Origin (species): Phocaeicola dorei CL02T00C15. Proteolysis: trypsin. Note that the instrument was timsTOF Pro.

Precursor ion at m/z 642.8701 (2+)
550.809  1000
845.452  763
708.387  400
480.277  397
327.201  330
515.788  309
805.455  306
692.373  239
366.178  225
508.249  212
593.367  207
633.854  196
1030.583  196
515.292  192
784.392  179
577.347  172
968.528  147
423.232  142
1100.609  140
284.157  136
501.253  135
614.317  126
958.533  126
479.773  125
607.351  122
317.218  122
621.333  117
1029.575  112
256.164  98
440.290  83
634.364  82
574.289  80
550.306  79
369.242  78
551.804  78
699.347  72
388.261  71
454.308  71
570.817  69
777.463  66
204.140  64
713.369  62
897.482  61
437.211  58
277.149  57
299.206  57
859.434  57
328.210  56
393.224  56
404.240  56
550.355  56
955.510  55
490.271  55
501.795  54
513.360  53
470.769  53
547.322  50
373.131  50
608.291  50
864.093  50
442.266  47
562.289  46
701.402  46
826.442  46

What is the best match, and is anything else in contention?
AIAAIHDIYLGK
Confidence: near certain, 99%
Competing matches: nothing close

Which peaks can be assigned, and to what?
- 317.218: y3
- 480.277: y4
- 593.367: y5
- 708.387: y6
- 845.452: y7
- 423.232: y7^2+
- 958.533: y8
- 479.773: y8^2+
- 1029.575: y9
- 515.292: y9^2+
- 1100.609: y10
- 550.809: y10^2+
- 607.351: y11^2+
- 256.164: b3
- 327.201: b4
- 440.290: b5
- 577.347: b6
- 692.373: b7
- 805.455: b8
- 968.528: b9
- 299.206: y3-H2O
- 470.769: y8-H2O^2+
- 777.463: a8
- 633.854: parent-H2O^2+
- 634.364: parent-NH3^2+
- 366.178: internal IHD
- 393.224: internal AAIH
- 437.211: internal AIHD

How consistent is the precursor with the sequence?
The computed m/z is 642.8692; the error is therefore +1.5 ppm.

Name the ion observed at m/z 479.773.
The peak at m/z 479.773 is y8^2+: the last 8 residues (IHDIYLGK), charge 2+.